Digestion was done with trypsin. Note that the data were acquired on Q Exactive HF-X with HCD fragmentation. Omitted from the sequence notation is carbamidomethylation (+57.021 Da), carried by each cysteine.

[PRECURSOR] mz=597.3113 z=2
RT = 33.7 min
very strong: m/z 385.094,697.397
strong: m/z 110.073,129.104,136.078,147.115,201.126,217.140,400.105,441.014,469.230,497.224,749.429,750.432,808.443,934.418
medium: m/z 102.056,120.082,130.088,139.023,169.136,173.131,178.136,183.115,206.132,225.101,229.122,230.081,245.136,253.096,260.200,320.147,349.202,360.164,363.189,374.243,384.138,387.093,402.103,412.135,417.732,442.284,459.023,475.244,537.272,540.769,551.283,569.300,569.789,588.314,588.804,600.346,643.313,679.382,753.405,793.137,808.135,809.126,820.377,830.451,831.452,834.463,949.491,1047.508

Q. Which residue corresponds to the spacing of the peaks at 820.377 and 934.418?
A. The step is 114.041; asparagine (N) has residue mass 114.043 and matches it.

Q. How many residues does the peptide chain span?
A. A total of 10 residues.

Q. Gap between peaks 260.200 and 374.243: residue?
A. Measured gap 114.043 versus residue mass 114.043: a match to asparagine (N).

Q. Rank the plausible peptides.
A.
1. LMDHPPENLK (99%)

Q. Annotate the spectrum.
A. 102.06 imm. E, 110.07 imm. H, 129.10 y1-H2O, 130.09 y1-NH3, 147.12 y1, 217.14 a2, 245.14 b2, 260.20 y2, 349.20 y6(2+), 360.16 b3, 374.24 y3, 384.14 int(MDH), 417.73 y7(2+), 469.23 a4, 475.24 y8(2+), 497.22 b4, 540.77 y9(2+), 588.31 precursor-H2O(2+), 588.80 precursor-NH3(2+), 600.35 y5, 679.38 y6-H2O, 697.40 y6, 820.38 b7, 834.46 y7, 934.42 b8, 949.49 y8, 1047.51 b9

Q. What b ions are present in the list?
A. b2, b3, b4, b7, b8 and b9.